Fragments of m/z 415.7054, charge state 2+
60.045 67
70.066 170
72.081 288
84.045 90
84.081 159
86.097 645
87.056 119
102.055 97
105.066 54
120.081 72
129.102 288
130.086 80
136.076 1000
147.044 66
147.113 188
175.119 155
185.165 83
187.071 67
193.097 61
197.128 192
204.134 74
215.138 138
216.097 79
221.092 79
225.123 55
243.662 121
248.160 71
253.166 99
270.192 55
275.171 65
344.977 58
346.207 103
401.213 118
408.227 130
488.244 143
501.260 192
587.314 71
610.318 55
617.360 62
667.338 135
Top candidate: YGNFTTK
Est. probability: 0.99
Elemental formula: C38H55N9O12
Theoretical neutral mass: 829.3970 Da
Backbone bonds with an ion: 4 of 6
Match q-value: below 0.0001
Protein match: Uridine 5'-monophosphate synthase (100123466, A0A7M7GGZ4)
Species: Nasonia vitripennis
What each peak is:
84.081 imm. K-NH3
87.056 imm. N
120.081 imm. F
129.102 y1-H2O
130.086 y1-NH3
136.076 imm. Y
147.113 y1
193.097 a2
221.092 b2
248.160 y2
610.318 y5
667.338 y6

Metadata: The biological material was derived from Nasonia vitripennis. Proteomic profiling of heads, legs and testes of Nasonia vitripennis males across four successive pupal stages (white, red-eyed white, bicolor, black nymph), with a focus on testis differentiation. Each tissue and stage was sampled as three independent pools of 64 wasps. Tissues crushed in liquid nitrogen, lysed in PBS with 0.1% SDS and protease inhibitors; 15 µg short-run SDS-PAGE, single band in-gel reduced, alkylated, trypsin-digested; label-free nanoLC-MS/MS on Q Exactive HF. Proteins were proteolysed with trypsin. Spectra from Q Exactive HF.